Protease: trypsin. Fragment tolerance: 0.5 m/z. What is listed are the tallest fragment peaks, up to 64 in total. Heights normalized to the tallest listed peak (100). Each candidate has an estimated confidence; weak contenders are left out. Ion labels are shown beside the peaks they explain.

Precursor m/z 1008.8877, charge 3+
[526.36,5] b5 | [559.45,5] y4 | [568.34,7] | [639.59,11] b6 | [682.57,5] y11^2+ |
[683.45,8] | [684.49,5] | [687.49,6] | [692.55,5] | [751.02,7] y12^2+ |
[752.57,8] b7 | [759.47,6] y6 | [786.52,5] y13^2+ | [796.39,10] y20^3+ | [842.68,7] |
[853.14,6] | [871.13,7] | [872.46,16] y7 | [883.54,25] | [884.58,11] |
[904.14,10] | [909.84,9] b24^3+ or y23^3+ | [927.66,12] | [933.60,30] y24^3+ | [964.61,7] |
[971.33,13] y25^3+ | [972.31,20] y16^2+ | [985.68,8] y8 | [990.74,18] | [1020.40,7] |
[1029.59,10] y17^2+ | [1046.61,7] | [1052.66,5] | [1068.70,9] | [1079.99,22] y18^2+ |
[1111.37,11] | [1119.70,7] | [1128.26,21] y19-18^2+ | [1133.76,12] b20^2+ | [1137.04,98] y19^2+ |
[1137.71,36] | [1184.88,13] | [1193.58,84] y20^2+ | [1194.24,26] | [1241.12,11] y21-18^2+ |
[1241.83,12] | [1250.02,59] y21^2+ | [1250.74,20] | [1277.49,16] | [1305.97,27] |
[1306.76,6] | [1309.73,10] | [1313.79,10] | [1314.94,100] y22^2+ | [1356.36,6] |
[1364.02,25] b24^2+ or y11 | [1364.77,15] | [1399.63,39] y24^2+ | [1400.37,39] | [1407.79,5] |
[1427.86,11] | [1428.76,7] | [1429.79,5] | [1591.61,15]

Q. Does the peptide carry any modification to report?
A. Yes, as follows: a heavy SILAC label on K16 and a heavy SILAC label on R26.

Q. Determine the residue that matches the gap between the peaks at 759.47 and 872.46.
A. The spacing comes out at 112.99. That corresponds to leucine or isoleucine (L/I), residue mass 113.08.

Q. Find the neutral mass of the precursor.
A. 3023.641 Da. Working: subtract the proton mass 1.00728 from the m/z, then multiply by 3.

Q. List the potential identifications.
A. LIAVEILNTDLEEAHK[Label:13C(6)15N(2)]NQILAEFLNR[Label:13C(6)15N(4)]
Confidence: firm, 99%